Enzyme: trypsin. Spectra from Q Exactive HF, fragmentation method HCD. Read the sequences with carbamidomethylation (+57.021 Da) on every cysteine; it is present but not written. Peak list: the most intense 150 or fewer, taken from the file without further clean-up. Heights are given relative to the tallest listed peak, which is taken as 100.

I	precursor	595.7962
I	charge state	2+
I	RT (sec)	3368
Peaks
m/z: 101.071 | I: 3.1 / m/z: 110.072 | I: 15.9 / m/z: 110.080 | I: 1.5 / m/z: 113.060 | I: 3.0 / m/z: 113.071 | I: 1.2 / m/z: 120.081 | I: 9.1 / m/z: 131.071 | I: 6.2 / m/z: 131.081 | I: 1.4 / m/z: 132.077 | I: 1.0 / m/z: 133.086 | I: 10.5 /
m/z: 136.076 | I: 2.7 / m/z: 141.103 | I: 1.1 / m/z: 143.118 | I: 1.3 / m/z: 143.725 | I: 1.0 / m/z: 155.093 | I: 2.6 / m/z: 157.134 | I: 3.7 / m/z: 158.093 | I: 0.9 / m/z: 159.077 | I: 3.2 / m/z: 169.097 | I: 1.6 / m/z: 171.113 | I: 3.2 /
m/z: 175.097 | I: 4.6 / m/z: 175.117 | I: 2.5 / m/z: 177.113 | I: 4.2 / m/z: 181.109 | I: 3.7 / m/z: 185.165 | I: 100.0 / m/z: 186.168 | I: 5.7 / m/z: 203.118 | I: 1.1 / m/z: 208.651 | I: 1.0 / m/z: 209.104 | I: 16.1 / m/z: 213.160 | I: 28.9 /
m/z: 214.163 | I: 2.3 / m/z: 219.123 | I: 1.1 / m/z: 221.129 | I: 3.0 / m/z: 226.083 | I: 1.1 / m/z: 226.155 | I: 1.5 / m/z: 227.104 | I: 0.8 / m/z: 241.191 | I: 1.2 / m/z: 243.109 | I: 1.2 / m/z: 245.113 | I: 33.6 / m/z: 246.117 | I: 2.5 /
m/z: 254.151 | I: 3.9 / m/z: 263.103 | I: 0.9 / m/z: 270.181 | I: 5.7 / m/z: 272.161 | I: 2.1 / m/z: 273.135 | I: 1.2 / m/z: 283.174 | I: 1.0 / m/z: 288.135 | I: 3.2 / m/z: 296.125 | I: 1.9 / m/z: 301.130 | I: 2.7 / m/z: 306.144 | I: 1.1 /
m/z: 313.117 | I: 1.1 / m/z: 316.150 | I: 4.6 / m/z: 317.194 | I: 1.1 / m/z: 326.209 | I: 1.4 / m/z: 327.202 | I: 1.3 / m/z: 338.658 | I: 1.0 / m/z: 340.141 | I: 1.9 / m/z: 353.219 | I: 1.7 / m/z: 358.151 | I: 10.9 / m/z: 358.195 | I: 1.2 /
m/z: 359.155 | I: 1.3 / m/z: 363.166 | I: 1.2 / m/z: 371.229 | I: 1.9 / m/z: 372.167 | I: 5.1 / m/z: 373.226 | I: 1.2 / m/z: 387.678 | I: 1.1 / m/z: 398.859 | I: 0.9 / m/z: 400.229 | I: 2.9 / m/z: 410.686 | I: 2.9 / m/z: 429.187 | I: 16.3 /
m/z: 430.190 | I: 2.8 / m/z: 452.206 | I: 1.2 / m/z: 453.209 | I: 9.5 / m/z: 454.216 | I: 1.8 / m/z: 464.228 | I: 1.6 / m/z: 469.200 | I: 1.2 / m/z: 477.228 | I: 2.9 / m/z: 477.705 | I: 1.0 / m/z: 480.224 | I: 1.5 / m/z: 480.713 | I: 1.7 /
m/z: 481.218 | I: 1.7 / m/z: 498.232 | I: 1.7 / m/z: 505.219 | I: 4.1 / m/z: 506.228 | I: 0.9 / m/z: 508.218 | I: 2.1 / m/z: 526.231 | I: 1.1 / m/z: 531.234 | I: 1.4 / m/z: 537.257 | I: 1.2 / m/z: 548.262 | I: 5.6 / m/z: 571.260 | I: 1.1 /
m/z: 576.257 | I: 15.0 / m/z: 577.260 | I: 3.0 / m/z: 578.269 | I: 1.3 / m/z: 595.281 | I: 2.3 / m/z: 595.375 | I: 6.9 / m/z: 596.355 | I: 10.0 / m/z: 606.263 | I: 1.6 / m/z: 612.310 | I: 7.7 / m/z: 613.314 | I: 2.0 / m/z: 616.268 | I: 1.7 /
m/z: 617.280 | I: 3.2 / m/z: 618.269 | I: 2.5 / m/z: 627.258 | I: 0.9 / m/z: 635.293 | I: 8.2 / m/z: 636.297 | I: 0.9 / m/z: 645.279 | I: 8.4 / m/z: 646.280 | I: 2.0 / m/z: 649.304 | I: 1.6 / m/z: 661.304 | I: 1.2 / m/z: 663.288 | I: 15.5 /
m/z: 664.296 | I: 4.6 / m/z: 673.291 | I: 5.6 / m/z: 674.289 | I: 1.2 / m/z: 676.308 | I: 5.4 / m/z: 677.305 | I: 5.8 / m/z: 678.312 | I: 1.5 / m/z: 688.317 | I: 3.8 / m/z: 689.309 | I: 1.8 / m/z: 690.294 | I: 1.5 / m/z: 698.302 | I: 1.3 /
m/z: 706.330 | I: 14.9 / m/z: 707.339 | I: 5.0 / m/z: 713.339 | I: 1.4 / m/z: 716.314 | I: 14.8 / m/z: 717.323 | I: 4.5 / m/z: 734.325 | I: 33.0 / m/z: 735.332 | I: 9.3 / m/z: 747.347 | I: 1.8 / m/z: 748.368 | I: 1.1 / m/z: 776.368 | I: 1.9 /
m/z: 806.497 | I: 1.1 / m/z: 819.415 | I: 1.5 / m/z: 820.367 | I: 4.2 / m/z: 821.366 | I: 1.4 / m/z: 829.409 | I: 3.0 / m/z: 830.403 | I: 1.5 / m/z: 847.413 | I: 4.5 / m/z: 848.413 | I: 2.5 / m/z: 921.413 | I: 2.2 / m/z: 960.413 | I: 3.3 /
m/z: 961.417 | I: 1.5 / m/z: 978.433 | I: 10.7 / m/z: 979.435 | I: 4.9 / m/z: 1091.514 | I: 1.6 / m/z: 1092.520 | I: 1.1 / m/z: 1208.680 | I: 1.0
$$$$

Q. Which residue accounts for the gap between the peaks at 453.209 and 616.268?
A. The gap equals 163.059 and corresponds to tyrosine (Y), which has a residue mass of 163.063.

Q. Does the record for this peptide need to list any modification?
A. Modifications to report: none.

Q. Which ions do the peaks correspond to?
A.
ion	m/z
y2	245.113
y3	316.150
y4	453.209
y5	616.268
y6	673.291
y7	820.367
y7^2	410.686
y8	921.413
y9	978.433
y10	1091.514
b2	213.160
b3	270.181
b4	371.229
y2-H2O	227.104
y8-H2O^2	452.206
y9-H2O	960.413
y9-H2O^2	480.713
y10-H2O^2	537.257
b4-H2O	353.219
a2	185.165
int. GT-CO	131.081
int. AP-CO	141.103
int. LG-CO	143.118
int. GT	159.077
int. AP	169.097
int. LG	171.113
int. HA-CO	181.109
int. HA	209.104
int. LGT-H2O	254.151
int. LGT	272.161
int. YH-CO	273.135
int. GTF-H2O	288.135
int. YH	301.130
int. GTF	306.144
int. GYH	358.151
int. GTFG	363.166
int. YHA	372.167
int. GYHA	429.187
int. FGYH	505.219
imm. H	110.072
imm. F	120.081
imm. Y	136.076
a2+i	186.168
b2+i	214.163
y2+i	246.117
int. GYH+i	359.155
int. GYHA+i	430.190
y4+i	454.216
y9-H2O^2+i	481.218
y6+i	674.289
y7+i	821.366
y9-H2O+i	961.417
y9+i	979.435
y10+i	1092.520

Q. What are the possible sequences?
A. VLGTFGYHAPE
Match probability: 99%
Also possible: none found